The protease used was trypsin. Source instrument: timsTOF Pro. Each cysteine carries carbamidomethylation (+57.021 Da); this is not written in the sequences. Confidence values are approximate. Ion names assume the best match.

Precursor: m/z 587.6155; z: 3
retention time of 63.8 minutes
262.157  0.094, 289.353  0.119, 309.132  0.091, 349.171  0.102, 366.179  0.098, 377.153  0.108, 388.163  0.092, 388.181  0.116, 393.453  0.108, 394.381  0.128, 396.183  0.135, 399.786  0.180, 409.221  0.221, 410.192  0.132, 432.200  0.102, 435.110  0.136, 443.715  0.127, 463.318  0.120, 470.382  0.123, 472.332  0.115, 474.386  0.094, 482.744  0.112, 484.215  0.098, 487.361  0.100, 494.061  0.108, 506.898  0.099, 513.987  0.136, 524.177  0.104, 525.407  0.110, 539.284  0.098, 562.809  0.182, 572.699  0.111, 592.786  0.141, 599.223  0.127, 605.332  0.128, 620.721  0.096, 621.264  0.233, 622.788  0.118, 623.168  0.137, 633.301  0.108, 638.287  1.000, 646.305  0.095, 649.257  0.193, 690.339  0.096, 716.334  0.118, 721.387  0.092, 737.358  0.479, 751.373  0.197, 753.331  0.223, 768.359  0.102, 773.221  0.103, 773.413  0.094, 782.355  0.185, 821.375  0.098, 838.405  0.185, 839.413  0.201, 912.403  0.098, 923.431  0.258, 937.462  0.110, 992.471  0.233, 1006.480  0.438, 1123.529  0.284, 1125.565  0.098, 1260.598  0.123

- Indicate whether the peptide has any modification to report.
  No modifications to list.

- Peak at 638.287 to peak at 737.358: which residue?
  The spacing comes out at 99.071. That corresponds to valine (V), residue mass 99.068.

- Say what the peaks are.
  [(409.221, "y3"), (638.287, "y5"), (737.358, "y6"), (838.405, "y7"), (1123.529, "y10"), (1260.598, "y11"), (388.163, "b3"), (753.331, "b6"), (923.431, "b8"), (621.264, "y5-NH3"), (821.375, "y7-NH3"), (484.215, "b4-NH3"), (1006.480, "b9-H2O"), (366.179, "int. IHD")]

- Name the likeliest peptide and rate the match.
  SWNIHDGLTVNDFSR [99%]